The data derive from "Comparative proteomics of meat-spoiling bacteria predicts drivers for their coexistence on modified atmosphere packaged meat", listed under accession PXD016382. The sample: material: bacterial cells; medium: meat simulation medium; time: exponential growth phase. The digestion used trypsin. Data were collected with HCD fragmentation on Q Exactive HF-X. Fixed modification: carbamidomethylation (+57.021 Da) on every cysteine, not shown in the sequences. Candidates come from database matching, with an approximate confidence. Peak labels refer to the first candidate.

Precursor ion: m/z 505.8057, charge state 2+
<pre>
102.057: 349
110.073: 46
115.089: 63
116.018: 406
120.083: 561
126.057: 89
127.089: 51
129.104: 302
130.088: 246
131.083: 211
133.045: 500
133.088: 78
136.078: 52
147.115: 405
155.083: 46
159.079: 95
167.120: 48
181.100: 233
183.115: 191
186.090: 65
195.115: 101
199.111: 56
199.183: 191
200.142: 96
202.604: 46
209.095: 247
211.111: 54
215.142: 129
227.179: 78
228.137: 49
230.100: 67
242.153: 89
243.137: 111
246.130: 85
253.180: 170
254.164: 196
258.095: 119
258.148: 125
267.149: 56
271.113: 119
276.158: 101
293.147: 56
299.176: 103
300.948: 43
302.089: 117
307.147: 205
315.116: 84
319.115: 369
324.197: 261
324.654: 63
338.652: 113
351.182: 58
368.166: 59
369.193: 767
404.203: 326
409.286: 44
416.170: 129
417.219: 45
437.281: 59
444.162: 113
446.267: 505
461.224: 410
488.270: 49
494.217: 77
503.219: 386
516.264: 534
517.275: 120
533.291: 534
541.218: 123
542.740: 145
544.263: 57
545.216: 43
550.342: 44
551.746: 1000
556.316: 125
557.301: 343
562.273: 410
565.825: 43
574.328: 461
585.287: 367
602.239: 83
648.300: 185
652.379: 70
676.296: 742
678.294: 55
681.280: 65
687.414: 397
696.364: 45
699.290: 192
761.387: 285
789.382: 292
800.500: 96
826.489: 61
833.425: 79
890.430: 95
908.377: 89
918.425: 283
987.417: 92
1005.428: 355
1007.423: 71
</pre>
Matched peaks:
* 446.267 = y4
* 574.328 = y5
* 147.115 = y1
* 687.414 = y6
* 102.057 = immonium E
* 557.301 = y5-NH3
* 129.104 = y1-H2O
* 324.197 = b3
* 130.088 = y1-NH3
* 183.115 = a2
* 258.148 = y2-H2O
* 556.316 = y5-H2O
* 276.158 = y2
* 800.500 = y7
* 437.281 = b4
* 211.111 = b2
* 409.286 = a4
Peptide: (pyro)-EVLLQGLEK - medium, 75%; none of these - very low, 25%
Neutral mass: 1009.597 Da